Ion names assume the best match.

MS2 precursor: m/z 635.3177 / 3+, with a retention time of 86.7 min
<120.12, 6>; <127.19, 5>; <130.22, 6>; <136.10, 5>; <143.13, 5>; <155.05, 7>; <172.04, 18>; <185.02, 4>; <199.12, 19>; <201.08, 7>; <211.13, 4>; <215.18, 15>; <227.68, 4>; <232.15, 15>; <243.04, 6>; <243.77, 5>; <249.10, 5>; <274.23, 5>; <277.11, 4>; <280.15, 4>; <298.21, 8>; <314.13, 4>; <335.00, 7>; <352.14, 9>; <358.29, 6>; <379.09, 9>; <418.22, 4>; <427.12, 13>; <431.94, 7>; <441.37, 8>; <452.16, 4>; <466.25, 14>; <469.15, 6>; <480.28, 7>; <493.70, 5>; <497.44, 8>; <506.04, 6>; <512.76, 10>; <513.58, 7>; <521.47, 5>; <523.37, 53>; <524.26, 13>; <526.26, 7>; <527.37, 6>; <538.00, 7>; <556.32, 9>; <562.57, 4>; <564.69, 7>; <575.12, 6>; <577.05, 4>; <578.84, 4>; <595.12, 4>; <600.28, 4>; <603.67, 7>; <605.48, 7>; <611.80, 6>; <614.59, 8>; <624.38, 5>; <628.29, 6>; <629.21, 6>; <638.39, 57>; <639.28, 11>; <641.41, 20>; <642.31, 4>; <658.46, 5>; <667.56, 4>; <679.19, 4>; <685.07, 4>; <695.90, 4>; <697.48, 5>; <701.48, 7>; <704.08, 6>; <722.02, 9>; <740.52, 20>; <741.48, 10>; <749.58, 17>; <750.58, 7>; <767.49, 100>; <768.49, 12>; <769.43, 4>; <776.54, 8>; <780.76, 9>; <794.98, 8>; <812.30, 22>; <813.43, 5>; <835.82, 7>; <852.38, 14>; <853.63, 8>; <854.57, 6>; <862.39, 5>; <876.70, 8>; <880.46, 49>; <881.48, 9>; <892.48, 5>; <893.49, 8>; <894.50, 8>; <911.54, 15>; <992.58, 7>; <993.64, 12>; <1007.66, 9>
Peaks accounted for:
767.49 → y7
638.39 → y6
523.37 → y5
880.46 → y8
812.30 → b8
172.04 → b2
911.54 → b9
215.18 → y2-NH3
232.15 → y2
466.25 → y4
524.26 → y5 13C
993.64 → y9
768.49 → y7 13C
639.28 → y6 13C
512.76 → b10++
352.14 → b4-H2O
881.48 → y8 13C
379.09 → y3
120.12 → imm F
469.15 → b5
697.48 → b7
813.43 → b8 13C
Leading candidate: GNPTVEVDVLLEDGSFGR, 99%
Modifications: none | Formula: C82H130N22O30 | Theoretical neutral mass: 1902.9323 Da | Intensity explained: 46% | Bonds covered: 12 of 17 | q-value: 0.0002 | Protein: Enolase (eno, A9W6G9) | Residues: 17-34

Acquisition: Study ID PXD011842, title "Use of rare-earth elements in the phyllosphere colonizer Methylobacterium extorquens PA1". The sample was taken from Methylorubrum extorquens PA1. Experimental condition: strain: PA1; material: bacterial cells. The digestion used trypsin. Acquisition details: instrument Orbitrap Fusion, fragmentation HCD. MS2 resolution: low (0.5 m/z tolerance).